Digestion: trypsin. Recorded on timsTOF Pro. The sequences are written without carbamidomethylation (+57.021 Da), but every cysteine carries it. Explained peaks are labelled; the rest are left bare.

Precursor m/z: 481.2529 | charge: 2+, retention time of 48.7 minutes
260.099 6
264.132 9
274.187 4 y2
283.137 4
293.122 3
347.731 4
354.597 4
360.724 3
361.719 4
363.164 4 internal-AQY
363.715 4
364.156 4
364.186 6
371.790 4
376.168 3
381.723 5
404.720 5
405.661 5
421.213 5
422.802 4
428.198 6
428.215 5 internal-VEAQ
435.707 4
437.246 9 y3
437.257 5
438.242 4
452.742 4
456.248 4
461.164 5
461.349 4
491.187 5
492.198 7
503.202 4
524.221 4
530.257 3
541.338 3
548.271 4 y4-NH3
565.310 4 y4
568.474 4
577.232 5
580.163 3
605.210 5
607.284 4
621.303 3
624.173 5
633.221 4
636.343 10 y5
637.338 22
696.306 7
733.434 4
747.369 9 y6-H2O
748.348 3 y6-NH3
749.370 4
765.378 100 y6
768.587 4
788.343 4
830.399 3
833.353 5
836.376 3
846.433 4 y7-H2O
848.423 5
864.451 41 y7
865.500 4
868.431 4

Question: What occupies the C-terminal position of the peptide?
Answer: Arginine [R].

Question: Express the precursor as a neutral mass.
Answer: 960.491 Da = 2 × (m/z − 1.00728).

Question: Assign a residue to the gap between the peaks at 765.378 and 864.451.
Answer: The peaks are 99.073 apart, matching valine (V) with residue mass 99.068.

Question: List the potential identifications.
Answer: PVEAQYVR - 99%

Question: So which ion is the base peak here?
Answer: The peak at m/z 765.378 comes from y6, that is, the last 6 residues (EAQYVR), charge 1+.

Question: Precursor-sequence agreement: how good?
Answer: Referenced to the computed m/z of 481.2587, the error is -12.1 ppm.

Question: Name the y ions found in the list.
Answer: y2, y3, y4, y5, y6 and y7.